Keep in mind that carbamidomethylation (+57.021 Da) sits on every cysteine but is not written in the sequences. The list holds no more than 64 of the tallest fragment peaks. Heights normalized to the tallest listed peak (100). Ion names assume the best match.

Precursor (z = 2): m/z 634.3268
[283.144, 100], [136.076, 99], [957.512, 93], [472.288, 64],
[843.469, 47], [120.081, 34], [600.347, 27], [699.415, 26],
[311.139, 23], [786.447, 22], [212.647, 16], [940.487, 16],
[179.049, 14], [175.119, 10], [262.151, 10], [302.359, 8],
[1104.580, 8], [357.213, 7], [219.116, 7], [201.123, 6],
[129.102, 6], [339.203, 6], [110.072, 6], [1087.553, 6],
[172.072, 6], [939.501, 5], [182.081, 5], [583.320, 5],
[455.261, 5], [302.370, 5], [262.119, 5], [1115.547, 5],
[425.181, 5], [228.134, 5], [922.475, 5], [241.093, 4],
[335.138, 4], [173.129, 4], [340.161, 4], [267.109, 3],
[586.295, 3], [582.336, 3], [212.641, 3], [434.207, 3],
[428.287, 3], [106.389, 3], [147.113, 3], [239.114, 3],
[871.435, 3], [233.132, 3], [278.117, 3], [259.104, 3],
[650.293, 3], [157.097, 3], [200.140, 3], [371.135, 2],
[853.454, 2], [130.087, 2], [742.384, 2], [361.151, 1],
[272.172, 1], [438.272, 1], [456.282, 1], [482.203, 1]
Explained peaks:
m/z 120.08: F immonium
m/z 136.08: Y immonium
m/z 172.07: internal-NG
m/z 173.13: internal-IS-CO
m/z 175.12: y1
m/z 200.14: internal-VQ-CO
m/z 201.12: internal-IS
m/z 228.13: internal-VQ
m/z 241.09: internal-NGS-H2O
m/z 259.10: internal-NGS
m/z 262.12: internal-FN
m/z 262.15: y2
m/z 283.14: a2
m/z 311.14: b2
m/z 339.20: internal-QPI
m/z 425.18: b3
m/z 438.27: internal-VQPI
m/z 455.26: y4-NH3
m/z 472.29: y4
m/z 482.20: b4
m/z 582.34: y5-H2O
m/z 583.32: y5-NH3
m/z 600.35: y5
m/z 650.29: b6-H2O
m/z 699.42: y6
m/z 786.45: y7
m/z 843.47: y8
m/z 939.50: y9-H2O
m/z 940.49: y9-NH3
m/z 957.51: y9
m/z 1087.55: y10-NH3
m/z 1104.58: y10
First choice: YFNGSVQPISR (99%)
Mods: none | Theoretical neutral mass: 1266.6357 Da | Cleavages seen: 9 of 10 | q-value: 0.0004 | Precursor neutral mass: 1266.639 Da

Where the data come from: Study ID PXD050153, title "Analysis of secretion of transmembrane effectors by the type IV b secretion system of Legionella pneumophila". The sample was obtained from Legionella pneumophila. Digested with trypsin. Acquisition: HCD on Q Exactive.